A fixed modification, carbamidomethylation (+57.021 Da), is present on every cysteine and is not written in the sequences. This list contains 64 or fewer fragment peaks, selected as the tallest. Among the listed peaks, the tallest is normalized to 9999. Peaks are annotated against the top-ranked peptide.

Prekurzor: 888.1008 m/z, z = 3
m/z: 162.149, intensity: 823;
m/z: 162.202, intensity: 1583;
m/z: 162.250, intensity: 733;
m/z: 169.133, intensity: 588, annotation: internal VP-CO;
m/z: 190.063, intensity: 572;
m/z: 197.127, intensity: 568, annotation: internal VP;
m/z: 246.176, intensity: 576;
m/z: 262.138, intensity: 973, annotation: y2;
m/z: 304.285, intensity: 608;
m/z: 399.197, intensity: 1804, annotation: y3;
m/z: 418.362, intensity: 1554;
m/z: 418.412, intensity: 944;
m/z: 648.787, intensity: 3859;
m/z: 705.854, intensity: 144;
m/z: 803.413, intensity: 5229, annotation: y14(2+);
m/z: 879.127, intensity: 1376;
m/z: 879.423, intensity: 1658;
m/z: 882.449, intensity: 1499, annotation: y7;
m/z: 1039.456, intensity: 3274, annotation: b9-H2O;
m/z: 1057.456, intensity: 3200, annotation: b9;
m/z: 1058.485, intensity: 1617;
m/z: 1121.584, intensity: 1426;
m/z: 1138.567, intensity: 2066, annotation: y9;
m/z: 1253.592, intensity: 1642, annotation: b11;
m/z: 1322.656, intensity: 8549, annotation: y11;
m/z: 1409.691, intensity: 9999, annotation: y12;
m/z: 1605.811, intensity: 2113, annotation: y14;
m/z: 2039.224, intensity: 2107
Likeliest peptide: EEKPEEESVPVSPSQQEQLIHDK
Match probability: 90%
Mods: none | Formula: C113H180N30O44 | Theoretical neutral mass: 2661.2770 Da | Mass error: +1.4 ppm | Explained intensity: 68% | Bond coverage: 7 of 22 | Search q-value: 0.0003 | Precursor neutral mass: 2661.281 Da | Order not shown by the fragments: E1-V9, P10-V11, P13-S14, E17-I20, D22-K23

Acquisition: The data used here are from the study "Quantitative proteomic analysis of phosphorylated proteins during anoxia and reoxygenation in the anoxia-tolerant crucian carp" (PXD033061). Organism(s): Carassius carassius. Sample conditions: material: brain; extract: phosphopeptides (TiO2 enrichment). The peptides come from proteins digested with trypsin. Measured on Q Exactive.